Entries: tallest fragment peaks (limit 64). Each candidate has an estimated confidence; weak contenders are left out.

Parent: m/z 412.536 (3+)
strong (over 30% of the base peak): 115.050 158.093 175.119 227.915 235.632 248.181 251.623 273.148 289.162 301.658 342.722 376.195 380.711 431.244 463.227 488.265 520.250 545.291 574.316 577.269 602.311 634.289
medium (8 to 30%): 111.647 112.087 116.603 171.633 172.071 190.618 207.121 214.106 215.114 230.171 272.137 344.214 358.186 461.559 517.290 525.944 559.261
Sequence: [TMT6plex]-GGSGGGGGGSSGGR
Estimated probability: 99%
Mods: a TMT 6/10/11-plex tag on the N-terminus
Formula: C43[13C]4H79N18[15N]O20
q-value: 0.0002
Protein: Keratin, type II cytoskeletal 1 (KRT1, P04264)
Precursor neutral mass: 1234.586 Da
What each peak is: 175.119 -> y1, 289.162 -> y3, 376.195 -> y4, 463.227 -> y5, 520.250 -> y6, 577.269 -> y7, 634.289 -> y8, 344.214 -> b2, 431.244 -> b3, 488.265 -> b4, 545.291 -> b5, 602.311 -> b6, 158.093 -> y1-NH3, 215.114 -> y2-NH3, 272.137 -> y3-NH3, 358.186 -> y4-H2O, 251.623 -> y6-H2O²⁺, 559.261 -> y7-H2O, 517.290 -> a5, 574.316 -> a6, 115.050 -> internal-GG, 172.071 -> internal-GGG, 112.087 -> imm. R-NH3, 230.171 -> intact tag

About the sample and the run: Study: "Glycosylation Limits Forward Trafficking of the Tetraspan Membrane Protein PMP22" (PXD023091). This sample is of Homo sapiens origin. The sample: strain: HEK293; material: cell lysate; treatment: anti-myc co-immunoprecipitation (PMP22 bait); extract: anti-myc immunoprecipitate; method: TMT 6-plex, MudPIT LC-MS/MS. Enzyme: trypsin. Precursor fragmentation: HCD.